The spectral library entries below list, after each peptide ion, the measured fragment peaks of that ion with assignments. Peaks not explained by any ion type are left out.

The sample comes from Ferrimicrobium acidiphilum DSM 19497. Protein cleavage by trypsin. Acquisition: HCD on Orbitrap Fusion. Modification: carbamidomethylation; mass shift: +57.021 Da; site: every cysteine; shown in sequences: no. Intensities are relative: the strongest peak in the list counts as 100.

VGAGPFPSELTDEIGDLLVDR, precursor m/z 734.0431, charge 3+
mz 1585.743 intens 11.0 (b16)
mz 1300.607 intens 50.1 (b13)
mz 1282.596 intens 11.4 (b13-H2O)
mz 1272.611 intens 1.4 (a13)
mz 1245.629 intens 5.5 (y11)
mz 1171.564 intens 14.1 (b12)
mz 1153.562 intens 1.5 (b12-H2O)
mz 1144.582 intens 9.8 (y10)
mz 1056.537 intens 7.4 (b11)
mz 1038.520 intens 3.3 (b11-H2O)
mz 1029.559 intens 5.9 (y9)
mz 1011.546 intens 1.5 (y9-H2O)
mz 955.490 intens 11.9 (b10)
mz 937.479 intens 2.3 (b10-H2O)
mz 900.516 intens 19.0 (y8)
mz 842.407 intens 7.3 (b9)
mz 836.426 intens 5.0 (y15²⁺)
mz 827.420 intens 2.4 (y15-H2O²⁺)
mz 824.395 intens 1.9 (b9-H2O)
mz 787.431 intens 100.0 (y7)
mz 769.426 intens 3.4 (y7-H2O)
mz 730.410 intens 20.0 (y6)
mz 713.364 intens 2.0 (b8)
mz 643.295 intens 8.4 (PSELTD internal)
mz 615.383 intens 14.6 (y5)
mz 529.276 intens 22.8 (b6)
mz 511.266 intens 3.5 (b6-H2O)
mz 502.297 intens 20.6 (y4)
mz 501.282 intens 6.1 (a6)
mz 459.210 intens 2.1 (ELTD internal)
mz 450.760 intens 1.6 (y8²⁺)
mz 389.213 intens 16.9 (y3)
mz 346.123 intens 3.3 (TDE internal)
mz 314.137 intens 1.4 (PSE internal)
mz 290.145 intens 6.6 (y2)
mz 286.138 intens 2.9 (IGD internal)
mz 245.076 intens 3.8 (DE internal)
mz 217.082 intens 2.3 (SE internal)
mz 175.118 intens 5.0 (y1)
Confidence: secure, 99%

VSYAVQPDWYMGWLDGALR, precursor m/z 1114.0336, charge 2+
mz 1806.892 intens 7.4 (y15)
mz 1707.803 intens 20.0 (y14)
mz 1690.783 intens 8.1 (y14-NH3)
mz 1579.742 intens 100.0 (y13)
mz 1367.675 intens 9.0 (y11)
mz 1181.589 intens 7.4 (y10)
mz 1018.523 intens 12.0 (y9)
mz 887.476 intens 13.6 (y8)
mz 845.398 intens 6.0 (y14-H2O²⁺)
mz 790.376 intens 6.0 (y13²⁺)
mz 648.340 intens 9.4 (b6)
mz 630.327 intens 5.9 (b6-H2O)
mz 520.278 intens 12.8 (b5)
mz 421.209 intens 28.9 (b4)
mz 416.261 intens 9.8 (y4)
mz 403.198 intens 6.3 (b4-H2O)
mz 393.214 intens 5.3 (a4)
mz 332.161 intens 6.1 (b3-H2O)
Confidence: secure, 99%

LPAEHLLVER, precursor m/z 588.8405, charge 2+
mz 1063.591 intens 12.1 (y9)
mz 1002.570 intens 1.4 (b9)
mz 966.538 intens 31.1 (y8)
mz 949.515 intens 1.1 (y8-NH3)
mz 895.502 intens 17.0 (y7)
mz 873.523 intens 1.3 (b8)
mz 774.452 intens 2.0 (b7)
mz 766.459 intens 24.5 (y6)
mz 661.367 intens 5.2 (b6)
mz 633.372 intens 1.9 (a6)
mz 629.399 intens 16.5 (y5)
mz 579.836 intens 8.2 (p-H2O²⁺)
mz 548.284 intens 6.1 (b5)
mz 532.299 intens 100.0 (y9²⁺)
mz 523.293 intens 3.3 (y9-H2O²⁺)
mz 520.288 intens 2.7 (a5)
mz 516.314 intens 12.6 (y4)
mz 483.772 intens 9.5 (y8²⁺)
mz 448.254 intens 4.7 (y7²⁺)
mz 439.249 intens 2.3 (y7-H2O²⁺)
mz 435.199 intens 2.7 (PAEH internal)
mz 411.224 intens 4.1 (b4)
mz 403.229 intens 4.4 (y3)
mz 383.732 intens 7.5 (y6²⁺)
mz 383.229 intens 1.7 (a4)
mz 304.161 intens 2.4 (y2)
mz 298.140 intens 5.5 (PAE internal)
mz 282.181 intens 3.1 (b3)
mz 267.108 intens 1.2 (EH internal)
mz 264.170 intens 2.3 (b3-H2O)
mz 211.143 intens 6.1 (b2)
mz 183.148 intens 5.9 (a2)
mz 175.118 intens 5.4 (y1)
mz 169.097 intens 3.7 (PA internal)
mz 141.101 intens 1.5 (PA-CO internal)
mz 110.071 intens 1.4 (immonium H)
Confidence: secure, 99%

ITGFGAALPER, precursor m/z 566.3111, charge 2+
mz 1018.529 intens 34.1 (y10)
mz 1000.523 intens 2.1 (y10-H2O)
mz 917.484 intens 100.0 (y9)
mz 860.462 intens 18.0 (y8)
mz 731.414 intens 1.2 (b8)
mz 713.394 intens 77.8 (y7)
mz 656.373 intens 17.5 (y6)
mz 618.323 intens 3.5 (b7)
mz 600.314 intens 3.8 (b7-H2O)
mz 590.328 intens 1.4 (a7)
mz 585.336 intens 30.6 (y5)
mz 557.307 intens 7.3 (p-H2O²⁺)
mz 547.285 intens 2.6 (b6)
mz 529.274 intens 1.7 (b6-H2O)
mz 519.289 intens 1.5 (a6)
mz 514.299 intens 15.9 (y4)
mz 509.770 intens 5.0 (y10²⁺)
mz 500.765 intens 2.6 (y10-H2O²⁺)
mz 459.245 intens 2.4 (y9²⁺)
mz 458.243 intens 1.0 (b5-H2O)
mz 450.241 intens 1.7 (y9-H2O²⁺)
mz 430.736 intens 3.6 (y8²⁺)
mz 419.229 intens 2.6 (b4)
mz 401.215 intens 27.4 (y3)
mz 391.234 intens 13.6 (a4)
mz 384.189 intens 2.7 (y3-NH3)
mz 363.166 intens 2.3 (TGFG internal)
mz 333.155 intens 1.4 (GFGA internal)
mz 306.146 intens 2.2 (TGF internal)
mz 272.161 intens 5.6 (b3)
mz 262.119 intens 2.4 (GFG internal)
mz 254.150 intens 13.9 (b3-H2O)
mz 215.139 intens 24.9 (b2)
mz 205.097 intens 2.5 (GF internal)
mz 197.128 intens 3.4 (b2-H2O)
mz 187.144 intens 24.0 (a2)
mz 177.102 intens 4.6 (GF-CO internal)
mz 175.119 intens 3.7 (y1)
mz 120.081 intens 5.5 (immonium F)
Confidence: secure, 99%